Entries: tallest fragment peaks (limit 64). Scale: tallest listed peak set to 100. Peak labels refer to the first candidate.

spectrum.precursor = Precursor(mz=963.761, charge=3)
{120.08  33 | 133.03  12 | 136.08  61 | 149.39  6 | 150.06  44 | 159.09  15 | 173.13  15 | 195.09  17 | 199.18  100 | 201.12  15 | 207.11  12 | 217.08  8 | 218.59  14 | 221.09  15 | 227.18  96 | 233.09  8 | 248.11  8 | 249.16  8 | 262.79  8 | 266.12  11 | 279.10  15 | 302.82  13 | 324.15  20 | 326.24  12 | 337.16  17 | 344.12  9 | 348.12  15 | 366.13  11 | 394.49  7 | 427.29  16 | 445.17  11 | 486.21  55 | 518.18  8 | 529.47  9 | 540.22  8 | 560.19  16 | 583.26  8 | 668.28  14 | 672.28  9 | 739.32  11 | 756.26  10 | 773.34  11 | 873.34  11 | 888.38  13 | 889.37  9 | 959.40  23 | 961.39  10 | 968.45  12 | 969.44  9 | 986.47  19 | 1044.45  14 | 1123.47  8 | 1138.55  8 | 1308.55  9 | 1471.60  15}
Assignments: y1+ +M = 150.06, y2+ +A = 221.09, y5+ +HGA = 486.21, y7+ +TW = 773.34, y8+ +D = 888.38, y9+ +A = 959.40, y12+ +DSF = 1308.55, y13+ +Y = 1471.60, b2+ +II = 227.18, b3+ +V = 326.24, b4+ +T = 427.29, b10+ = 986.47, b10-H2O+ = 968.45, b10-NH3+ = 969.44, a2+ = 199.18, VT-CO internal = 173.13, HG internal = 195.09, VT internal = 201.12, DT internal = 217.08, TM internal = 233.09, HGA internal = 266.12, YD internal = 279.10, WH internal = 324.15, HGAA internal = 337.16, GGND internal = 344.12, YDS-H2O internal = 348.12, YDS internal = 366.13, DTWH internal = 540.22, imm. F = 120.08, imm. Y = 136.08, imm. W = 159.09
Peptide matches: {"IIVTGGNDDTMTSIYDSFADTWHGAAM": "90%"}
PTMs: none
Formula: C125H185N31O44S2
Share of listed intensity explained: 75%
Bonds covered: 12 of 26
Protein: Galactose oxidase (ALT_3262, A0AAN4PGI6)
Neutral mass: 2888.261 Da
Specificity: one end was not made by the enzyme
Order not shown by the fragments: G5-T10, M11-I14, D16-F18, T21-W22, H23-A25

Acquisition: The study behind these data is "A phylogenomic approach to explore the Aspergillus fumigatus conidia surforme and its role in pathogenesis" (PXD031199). Experimental condition: material: conidial surface peptides (trypsin shaving); medium: potato dextrose agar. Proteins were proteolysed with trypsin. Measured on Q Exactive HF.